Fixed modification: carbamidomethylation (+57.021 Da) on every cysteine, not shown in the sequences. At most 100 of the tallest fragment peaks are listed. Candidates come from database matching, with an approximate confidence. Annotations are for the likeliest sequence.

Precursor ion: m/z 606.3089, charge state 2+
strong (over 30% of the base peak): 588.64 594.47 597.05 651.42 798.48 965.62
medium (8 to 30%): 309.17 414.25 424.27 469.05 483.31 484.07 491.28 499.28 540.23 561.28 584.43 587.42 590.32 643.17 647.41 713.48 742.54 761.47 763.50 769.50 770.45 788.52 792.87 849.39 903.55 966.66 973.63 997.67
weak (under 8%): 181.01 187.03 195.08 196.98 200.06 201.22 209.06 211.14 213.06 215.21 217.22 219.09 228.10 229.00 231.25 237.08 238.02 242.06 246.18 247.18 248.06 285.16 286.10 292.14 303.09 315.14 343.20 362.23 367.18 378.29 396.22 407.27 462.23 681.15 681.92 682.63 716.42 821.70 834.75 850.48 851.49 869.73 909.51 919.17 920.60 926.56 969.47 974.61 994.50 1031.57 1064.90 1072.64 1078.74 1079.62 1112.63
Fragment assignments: prec-H2O^2 597.05 | y(6) 651.42 | y(7) 798.48 | y(5) 594.47 | b(5) 561.28 | y(9)^2 499.28 | y(2) 309.17 | y(3) 424.27 | a(6) 590.32 | b(8) 788.52 | b(4) 414.25 | b(9) 903.55 | y(9) 997.67 | b(4)-H2O 396.22 | b(2) 215.21 | y(8) 926.56 | b(10) 1031.57 | b(3) 286.10 | y(3)-NH3 407.27 | y(8)-NH3 909.51 | y(2)-NH3 292.14
Leading candidate: VDAQFGGIDQR[Label:13C(6)]
P(correct): 99%
PTMs: a heavy SILAC label on R11
Chemical formula: C45[13C]6H80N16O18
Precursor mass error: -0.4 ppm
Backbone bonds with an ion: 8 of 10
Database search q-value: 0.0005
From protein: Tyrosine--tRNA ligase, cytoplasmic (YARS1, P54577)
Precursor neutral mass: 1210.603 Da
Order taken from the database: V1-D2, G7-I8

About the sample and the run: Species: Homo sapiens. Affinity purification of GFP-tagged H/ACA RNP proteins (NAF1, NHP2, GAR1) from inducible HEK293 cells with SILAC labelling against control cells without the tagged protein. The aim is to map the interactome and the assembly intermediates of box H/ACA RNPs. SILAC (light/medium/heavy) GFP-Trap IP, SDS-PAGE, ten gel slices, in-gel trypsin digestion, nanoLC on LTQ Orbitrap Elite, CID in ion trap. Sample conditions: strain: Flp-In T-REx 293; material: cells; time: 3 h induction. Enzyme used for proteolysis: trypsin. Which instrument? LTQ Orbitrap Elite. MS2 resolution: low (0.5 m/z tolerance).